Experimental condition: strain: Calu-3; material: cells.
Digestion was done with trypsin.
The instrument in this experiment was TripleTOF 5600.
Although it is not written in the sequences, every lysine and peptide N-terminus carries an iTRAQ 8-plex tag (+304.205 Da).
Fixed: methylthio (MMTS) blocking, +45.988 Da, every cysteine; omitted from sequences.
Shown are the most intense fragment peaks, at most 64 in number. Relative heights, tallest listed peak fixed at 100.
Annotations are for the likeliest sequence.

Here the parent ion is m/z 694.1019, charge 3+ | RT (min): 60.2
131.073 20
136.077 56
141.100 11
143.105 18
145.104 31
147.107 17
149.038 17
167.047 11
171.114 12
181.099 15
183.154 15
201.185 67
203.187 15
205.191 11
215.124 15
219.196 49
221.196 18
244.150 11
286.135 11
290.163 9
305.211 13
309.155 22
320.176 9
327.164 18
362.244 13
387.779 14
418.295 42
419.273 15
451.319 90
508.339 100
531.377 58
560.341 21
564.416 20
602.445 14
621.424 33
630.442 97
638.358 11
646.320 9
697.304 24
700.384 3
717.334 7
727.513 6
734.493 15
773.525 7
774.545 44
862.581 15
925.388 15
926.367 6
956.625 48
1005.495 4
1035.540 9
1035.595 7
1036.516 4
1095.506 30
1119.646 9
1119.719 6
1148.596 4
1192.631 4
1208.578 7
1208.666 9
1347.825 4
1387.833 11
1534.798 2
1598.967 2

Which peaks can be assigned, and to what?
y2	508.339
b3	630.442
y1	451.319
b2	531.377
imm. Y	136.077
b6	956.625
b1	418.295
y3	621.424
int PTQ-18	309.155
int PTQ	327.164
y6	862.581
y4	734.493
a3	602.445
cleaved tag	305.211
int IG	171.114
int PTQYVG	646.320
b4	727.513

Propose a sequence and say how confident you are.
1. LLVPTQYVGAIIGK (99%)

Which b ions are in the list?
b1, b2, b3, b4 and b6.

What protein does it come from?
Insulin-like growth factor 2 mRNA-binding protein 1 (IGF2BP1, Q9NZI8), residues 200 to 213.

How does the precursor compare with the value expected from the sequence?
Theoretical m/z = 694.1045, thus error = -3.8 ppm.

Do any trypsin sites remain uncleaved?
No missed cleavages.